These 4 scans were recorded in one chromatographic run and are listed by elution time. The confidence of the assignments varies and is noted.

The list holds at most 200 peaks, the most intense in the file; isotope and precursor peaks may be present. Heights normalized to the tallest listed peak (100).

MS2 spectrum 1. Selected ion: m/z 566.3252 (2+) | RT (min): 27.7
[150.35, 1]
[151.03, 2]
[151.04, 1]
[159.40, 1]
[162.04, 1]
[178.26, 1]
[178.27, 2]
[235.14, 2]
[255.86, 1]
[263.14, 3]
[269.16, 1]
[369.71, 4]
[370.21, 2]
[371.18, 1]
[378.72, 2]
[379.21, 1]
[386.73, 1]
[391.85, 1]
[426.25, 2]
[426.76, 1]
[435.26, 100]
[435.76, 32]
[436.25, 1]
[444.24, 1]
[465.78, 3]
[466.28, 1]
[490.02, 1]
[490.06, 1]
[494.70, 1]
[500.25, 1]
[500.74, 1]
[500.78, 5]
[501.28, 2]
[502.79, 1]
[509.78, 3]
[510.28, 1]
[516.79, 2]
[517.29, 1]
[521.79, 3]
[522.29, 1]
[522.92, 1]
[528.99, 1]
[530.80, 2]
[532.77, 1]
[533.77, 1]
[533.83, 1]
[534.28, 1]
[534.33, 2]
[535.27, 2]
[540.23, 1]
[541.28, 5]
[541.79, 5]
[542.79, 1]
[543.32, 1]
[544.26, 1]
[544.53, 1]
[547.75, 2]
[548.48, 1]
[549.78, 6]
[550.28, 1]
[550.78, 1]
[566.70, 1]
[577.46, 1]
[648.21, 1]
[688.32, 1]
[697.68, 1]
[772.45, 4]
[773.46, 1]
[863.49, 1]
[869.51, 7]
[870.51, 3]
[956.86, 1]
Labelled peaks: 235.14 a2, 263.14 b2, 269.16 y2, 386.73 y6++, 435.26 y7++, 435.76 y7++ isotope, 500.78 b8++, 501.28 b8++ isotope, 516.79 y8++, 517.29 y8++ isotope, 772.45 y6, 773.46 y6 isotope, 863.49 b7, 869.51 y7, 870.51 y7 isotope
Top hit: VYPPIRHHL
Certainty: 0.95
Other possibilities: none close
Elemental formula: C54H82N16O11; Monoisotopic mass: 1130.6349 Da; Bonds covered: 5 of 8; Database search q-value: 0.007; Protein's organism: Homo sapiens

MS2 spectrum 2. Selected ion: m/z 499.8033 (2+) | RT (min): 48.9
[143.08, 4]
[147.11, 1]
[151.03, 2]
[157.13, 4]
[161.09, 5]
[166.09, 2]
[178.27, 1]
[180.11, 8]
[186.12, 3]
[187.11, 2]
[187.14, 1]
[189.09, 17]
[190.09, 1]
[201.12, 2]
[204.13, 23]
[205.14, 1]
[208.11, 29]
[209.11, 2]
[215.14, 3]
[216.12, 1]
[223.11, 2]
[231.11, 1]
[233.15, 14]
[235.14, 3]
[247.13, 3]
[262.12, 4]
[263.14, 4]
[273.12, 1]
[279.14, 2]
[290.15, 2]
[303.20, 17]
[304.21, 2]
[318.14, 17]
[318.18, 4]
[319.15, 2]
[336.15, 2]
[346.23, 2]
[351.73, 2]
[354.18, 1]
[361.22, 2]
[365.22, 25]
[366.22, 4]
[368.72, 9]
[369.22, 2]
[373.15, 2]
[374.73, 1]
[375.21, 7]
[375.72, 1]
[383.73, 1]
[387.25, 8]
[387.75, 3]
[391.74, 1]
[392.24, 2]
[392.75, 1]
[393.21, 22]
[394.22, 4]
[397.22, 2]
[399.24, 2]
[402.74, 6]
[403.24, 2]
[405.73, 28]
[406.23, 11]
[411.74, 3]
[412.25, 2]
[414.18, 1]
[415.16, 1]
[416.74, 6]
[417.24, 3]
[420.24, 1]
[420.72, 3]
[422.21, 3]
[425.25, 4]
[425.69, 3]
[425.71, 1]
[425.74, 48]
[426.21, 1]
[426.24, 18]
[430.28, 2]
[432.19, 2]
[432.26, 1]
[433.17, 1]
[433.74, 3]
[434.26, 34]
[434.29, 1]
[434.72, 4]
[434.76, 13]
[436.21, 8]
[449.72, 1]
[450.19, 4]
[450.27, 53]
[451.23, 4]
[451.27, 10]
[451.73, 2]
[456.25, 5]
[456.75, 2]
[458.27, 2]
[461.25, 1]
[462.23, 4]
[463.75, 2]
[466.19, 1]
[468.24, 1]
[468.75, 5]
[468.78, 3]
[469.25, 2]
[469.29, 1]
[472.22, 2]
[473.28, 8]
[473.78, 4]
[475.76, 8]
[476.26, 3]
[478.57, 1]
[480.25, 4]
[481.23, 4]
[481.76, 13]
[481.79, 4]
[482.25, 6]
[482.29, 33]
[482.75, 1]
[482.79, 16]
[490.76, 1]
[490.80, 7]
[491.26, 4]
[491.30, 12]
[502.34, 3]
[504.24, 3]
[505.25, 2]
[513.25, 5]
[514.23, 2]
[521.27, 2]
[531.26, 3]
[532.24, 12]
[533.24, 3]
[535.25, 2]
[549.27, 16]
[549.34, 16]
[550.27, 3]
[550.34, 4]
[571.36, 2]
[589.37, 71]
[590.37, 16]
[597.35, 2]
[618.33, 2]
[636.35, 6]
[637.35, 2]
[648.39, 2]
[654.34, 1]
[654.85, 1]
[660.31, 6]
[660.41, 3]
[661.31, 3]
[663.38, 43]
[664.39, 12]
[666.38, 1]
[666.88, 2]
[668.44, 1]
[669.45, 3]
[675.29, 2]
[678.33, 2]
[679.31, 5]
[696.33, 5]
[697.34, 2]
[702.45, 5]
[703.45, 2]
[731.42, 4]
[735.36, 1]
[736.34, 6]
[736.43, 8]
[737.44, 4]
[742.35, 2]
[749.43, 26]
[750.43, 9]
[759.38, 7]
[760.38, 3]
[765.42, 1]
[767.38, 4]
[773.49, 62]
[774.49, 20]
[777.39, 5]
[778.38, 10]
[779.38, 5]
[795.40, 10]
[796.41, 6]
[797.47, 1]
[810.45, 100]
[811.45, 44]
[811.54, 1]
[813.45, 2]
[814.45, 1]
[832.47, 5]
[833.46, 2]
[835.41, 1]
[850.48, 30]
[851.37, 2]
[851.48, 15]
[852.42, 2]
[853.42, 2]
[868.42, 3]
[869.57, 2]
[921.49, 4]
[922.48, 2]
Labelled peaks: 208.11 b2-H2O, 209.11 b2-H2O isotope, 215.14 y2-H2O, 233.15 y2, 279.14 b3-H2O, 318.18 b6-H2O++, 346.23 y3, 351.73 y6++, 374.73 b7-H2O++, 383.73 b7++, 387.25 y7++, 387.75 y7++ isotope, 393.21 b4-NH3, 394.22 b4-NH3 isotope, 425.25 b8-H2O++, 425.74 b8-NH3++, 426.24 b8-NH3++ isotope, 434.26 b8++, 434.76 b8++ isotope, 458.27 internal-SRLT, 480.25 b5-NH3, 490.80 parent-H2O++, 502.34 y4, 571.36 y5-H2O, 589.37 y5, 590.37 y5 isotope, 636.35 b6-NH3, 637.35 b6-NH3 isotope, 702.45 y6, 703.45 y6 isotope, 749.43 b7-NH3, 750.43 b7-NH3 isotope, 773.49 y7, 774.49 y7 isotope, 850.48 b8-NH3, 851.48 b8-NH3 isotope
Top hit: QPAISRLTL
Certainty: 0.99
Other possibilities: none close
Elemental formula: C44H79N13O13; Monoisotopic mass: 997.5920 Da; Bonds covered: 7 of 8; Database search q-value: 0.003; Protein's organism: Homo sapiens
Probable co-eluting peptide: STFNVFVGK, 2+, precursor 499.77. Ions: 147.11 y1, 189.09 b2, 204.13 y2, 303.20 y3, 336.15 b3, 450.19 b4, 450.27 y4, 549.27 b5, 549.34 y5, 663.38 y6, 696.33 b6, 795.40 b7, 810.45 y7, 852.42 b8

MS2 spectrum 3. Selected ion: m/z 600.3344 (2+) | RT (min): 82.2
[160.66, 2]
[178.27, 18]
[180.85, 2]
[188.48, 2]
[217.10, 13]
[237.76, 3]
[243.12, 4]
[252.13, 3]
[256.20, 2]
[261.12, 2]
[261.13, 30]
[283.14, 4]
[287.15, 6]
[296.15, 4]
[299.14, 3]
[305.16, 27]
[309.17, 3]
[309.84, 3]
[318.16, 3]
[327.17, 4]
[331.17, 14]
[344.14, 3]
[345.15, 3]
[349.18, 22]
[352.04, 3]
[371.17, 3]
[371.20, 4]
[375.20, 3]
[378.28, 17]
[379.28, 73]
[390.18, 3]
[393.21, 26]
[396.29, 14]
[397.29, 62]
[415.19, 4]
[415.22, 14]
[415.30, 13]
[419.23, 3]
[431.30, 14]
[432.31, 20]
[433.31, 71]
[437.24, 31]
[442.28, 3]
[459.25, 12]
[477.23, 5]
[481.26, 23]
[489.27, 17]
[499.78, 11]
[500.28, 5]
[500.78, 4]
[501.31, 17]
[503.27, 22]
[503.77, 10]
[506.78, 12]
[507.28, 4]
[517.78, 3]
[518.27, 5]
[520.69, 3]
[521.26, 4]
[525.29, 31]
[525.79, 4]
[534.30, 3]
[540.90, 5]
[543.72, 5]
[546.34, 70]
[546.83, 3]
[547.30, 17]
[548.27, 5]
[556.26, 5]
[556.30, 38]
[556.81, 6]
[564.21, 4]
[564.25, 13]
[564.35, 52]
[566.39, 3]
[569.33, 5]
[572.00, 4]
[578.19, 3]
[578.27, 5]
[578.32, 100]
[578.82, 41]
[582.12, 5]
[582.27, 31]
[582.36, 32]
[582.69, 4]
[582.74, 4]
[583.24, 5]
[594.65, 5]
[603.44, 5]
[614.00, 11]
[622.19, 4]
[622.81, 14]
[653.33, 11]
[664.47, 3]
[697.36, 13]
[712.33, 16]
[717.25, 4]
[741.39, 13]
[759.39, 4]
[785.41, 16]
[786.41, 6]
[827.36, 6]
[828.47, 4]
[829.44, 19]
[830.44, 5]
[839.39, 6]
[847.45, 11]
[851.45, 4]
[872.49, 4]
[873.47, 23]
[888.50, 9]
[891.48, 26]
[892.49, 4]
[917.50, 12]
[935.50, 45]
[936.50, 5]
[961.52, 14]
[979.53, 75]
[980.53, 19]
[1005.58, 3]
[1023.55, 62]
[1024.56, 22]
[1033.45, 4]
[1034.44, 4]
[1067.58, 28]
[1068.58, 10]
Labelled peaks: no ion series assigned
Top hit: unknown

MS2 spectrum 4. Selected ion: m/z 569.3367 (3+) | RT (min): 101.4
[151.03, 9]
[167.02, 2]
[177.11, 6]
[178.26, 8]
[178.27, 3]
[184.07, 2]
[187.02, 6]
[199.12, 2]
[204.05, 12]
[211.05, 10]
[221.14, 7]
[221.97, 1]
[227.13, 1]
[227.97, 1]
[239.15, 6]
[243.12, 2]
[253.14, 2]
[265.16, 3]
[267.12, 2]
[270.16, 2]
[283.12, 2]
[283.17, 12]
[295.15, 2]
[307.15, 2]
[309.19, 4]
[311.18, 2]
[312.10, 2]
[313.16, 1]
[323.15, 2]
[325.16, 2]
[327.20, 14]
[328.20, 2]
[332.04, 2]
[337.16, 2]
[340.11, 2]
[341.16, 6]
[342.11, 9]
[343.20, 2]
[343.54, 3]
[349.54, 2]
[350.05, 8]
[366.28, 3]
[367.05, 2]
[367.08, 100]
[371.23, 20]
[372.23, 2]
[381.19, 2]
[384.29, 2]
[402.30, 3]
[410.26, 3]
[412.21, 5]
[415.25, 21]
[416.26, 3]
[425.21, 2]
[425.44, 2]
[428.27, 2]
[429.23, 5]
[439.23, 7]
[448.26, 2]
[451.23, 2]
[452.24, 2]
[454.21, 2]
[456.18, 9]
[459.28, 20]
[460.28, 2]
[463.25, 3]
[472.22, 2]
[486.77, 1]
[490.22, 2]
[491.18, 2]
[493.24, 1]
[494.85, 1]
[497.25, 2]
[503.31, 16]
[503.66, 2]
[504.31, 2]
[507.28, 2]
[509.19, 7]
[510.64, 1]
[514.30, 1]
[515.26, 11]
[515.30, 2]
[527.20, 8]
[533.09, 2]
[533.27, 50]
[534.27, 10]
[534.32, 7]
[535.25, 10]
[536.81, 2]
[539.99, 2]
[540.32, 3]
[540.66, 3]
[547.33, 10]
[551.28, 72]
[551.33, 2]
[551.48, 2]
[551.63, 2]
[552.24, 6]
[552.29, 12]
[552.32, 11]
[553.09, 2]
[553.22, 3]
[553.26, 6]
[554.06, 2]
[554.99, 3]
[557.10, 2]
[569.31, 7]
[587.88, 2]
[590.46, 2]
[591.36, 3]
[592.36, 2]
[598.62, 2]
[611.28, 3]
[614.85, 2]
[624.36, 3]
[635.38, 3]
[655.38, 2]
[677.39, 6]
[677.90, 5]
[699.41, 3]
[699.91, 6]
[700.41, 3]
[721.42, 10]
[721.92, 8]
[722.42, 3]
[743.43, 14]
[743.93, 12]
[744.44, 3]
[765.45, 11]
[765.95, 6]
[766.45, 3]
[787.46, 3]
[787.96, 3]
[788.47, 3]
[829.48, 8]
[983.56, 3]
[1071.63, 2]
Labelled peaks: no ion series assigned
Top hit: unknown

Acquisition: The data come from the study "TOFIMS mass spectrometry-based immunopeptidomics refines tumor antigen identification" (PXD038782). The sample analysed here came from Homo sapiens. Conditions of this sample: extract: HLA ligand immunoaffinity purification; method: Orbitrap Fusion Lumos DDA. The analysis was done without digesting the sample with a protease. How were the ions fragmented? By CID.